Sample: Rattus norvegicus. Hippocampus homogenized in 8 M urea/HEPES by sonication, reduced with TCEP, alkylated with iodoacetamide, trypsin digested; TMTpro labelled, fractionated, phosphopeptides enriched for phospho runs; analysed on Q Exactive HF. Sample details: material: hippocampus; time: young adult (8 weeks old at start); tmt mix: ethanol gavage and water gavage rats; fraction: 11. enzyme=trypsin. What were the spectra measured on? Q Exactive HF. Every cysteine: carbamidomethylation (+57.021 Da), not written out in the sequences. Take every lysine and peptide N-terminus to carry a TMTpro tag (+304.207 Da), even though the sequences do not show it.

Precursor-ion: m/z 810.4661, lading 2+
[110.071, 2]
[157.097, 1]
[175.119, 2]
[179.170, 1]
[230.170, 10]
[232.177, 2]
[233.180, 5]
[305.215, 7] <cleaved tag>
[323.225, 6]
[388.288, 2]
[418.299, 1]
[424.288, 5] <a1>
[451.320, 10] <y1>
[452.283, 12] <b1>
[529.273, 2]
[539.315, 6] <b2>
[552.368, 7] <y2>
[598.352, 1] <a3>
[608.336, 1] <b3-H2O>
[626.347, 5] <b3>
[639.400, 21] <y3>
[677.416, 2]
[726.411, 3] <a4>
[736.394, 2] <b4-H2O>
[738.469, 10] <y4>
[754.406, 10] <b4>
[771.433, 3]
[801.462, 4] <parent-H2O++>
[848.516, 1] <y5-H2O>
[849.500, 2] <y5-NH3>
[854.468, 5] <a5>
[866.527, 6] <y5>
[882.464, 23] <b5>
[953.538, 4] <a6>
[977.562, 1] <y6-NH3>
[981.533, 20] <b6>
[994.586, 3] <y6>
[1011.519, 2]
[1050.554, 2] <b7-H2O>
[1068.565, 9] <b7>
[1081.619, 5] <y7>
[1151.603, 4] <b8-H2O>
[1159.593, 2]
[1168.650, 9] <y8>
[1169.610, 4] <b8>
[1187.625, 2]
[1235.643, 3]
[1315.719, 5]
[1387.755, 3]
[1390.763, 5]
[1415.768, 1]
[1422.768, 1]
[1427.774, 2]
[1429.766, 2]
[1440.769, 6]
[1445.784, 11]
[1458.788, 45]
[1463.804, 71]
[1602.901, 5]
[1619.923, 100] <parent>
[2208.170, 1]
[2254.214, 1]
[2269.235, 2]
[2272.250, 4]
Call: FSSQQVSTK (confidence 0.99)
PTMs: only the fixed ones
Formula: C59[13C]14H120N14[15N]4O22
Precursor error: +0.0 ppm
Share of listed intensity explained: 58%
Cleavages seen: 8 of 8
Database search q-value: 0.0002
Protein match: PC4 and SFRS1-interacting protein (Psip1, Q812D1)
Protein positions: 92-100
Taxon: Rattus norvegicus